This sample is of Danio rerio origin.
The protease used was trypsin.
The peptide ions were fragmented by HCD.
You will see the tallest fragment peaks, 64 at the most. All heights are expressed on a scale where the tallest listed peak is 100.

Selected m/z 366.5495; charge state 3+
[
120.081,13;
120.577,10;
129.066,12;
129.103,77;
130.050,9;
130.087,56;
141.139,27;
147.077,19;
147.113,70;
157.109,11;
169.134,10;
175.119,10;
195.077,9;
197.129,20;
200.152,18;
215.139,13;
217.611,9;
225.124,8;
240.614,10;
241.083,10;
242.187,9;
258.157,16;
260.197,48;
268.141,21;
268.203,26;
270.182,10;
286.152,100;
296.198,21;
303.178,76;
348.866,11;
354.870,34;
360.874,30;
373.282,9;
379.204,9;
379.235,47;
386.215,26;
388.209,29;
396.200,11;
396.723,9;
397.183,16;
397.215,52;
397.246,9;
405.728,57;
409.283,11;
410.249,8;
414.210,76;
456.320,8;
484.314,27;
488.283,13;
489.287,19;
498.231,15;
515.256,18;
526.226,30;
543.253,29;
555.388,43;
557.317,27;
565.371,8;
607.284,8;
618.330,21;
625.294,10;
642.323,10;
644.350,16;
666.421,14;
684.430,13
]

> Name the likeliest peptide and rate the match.
REQEVT[-18.0106]LLK, probable, 90%

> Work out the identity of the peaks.
129.103 = y1-18, 130.087 = y1-17, 147.113 = y1, 169.134 = T[-18.0106]L-28 internal, 197.129 = T[-18.0106]L internal, 242.187 = y2-18, 258.157 = a2, 260.197 = y2, 268.141 = b2-18, 286.152 = b2, 296.198 = VT[-18.0106]L internal, 360.874 = prec-17^3, 373.282 = y3, 386.215 = a3, 396.200 = b3-18, 397.183 = b3-17, 409.283 = VT[-18.0106]LL internal, 414.210 = b3, 456.320 = y4, 515.256 = a4, 526.226 = b4-17, 543.253 = b4, 555.388 = y5, 625.294 = b5-17, 642.323 = b5, 666.421 = y6-18, 684.430 = y6

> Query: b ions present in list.
b2, b3, b4 and b5.

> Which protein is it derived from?
Myosin-11a isoform X1 (myh11a, A0A8M9QFE6), residues 1179 to 1187.

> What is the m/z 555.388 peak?
The peak at m/z 555.388 is the ion y5, which here means the last 5 residues (VTLLK), charge 1+.